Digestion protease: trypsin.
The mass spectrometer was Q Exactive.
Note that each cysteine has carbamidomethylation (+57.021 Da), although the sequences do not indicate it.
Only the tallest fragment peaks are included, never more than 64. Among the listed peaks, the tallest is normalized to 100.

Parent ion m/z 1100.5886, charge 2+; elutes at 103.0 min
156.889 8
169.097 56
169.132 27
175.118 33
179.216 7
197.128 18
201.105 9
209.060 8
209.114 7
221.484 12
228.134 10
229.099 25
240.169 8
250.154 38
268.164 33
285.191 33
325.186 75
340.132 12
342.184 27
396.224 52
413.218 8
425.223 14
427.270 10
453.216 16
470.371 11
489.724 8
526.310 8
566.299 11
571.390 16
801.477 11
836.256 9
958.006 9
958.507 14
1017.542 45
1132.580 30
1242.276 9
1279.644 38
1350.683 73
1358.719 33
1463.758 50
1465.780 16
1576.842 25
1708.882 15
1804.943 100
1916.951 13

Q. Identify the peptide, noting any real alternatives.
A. APVQPMLLAFDSETEALLVR (99%)

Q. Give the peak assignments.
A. 175.118 y1 | 571.390 y5 | 801.477 y7 | 1017.542 y9 | 1132.580 y10 | 1279.644 y11 | 1350.683 y12 | 1463.758 y13 | 1576.842 y14 | 1804.943 y16 | 169.097 b2 | 268.164 b3 | 396.224 b4 | 958.006 y17-H2O^2 | 250.154 b3-H2O | 240.169 a3 | 169.132 internal-PV-CO | 197.128 internal-PV | 201.105 internal-PM-CO | 228.134 internal-VQ | 229.099 internal-PM | 325.186 internal-PVQ | 342.184 internal-PML | 958.507 y17-H2O^2+i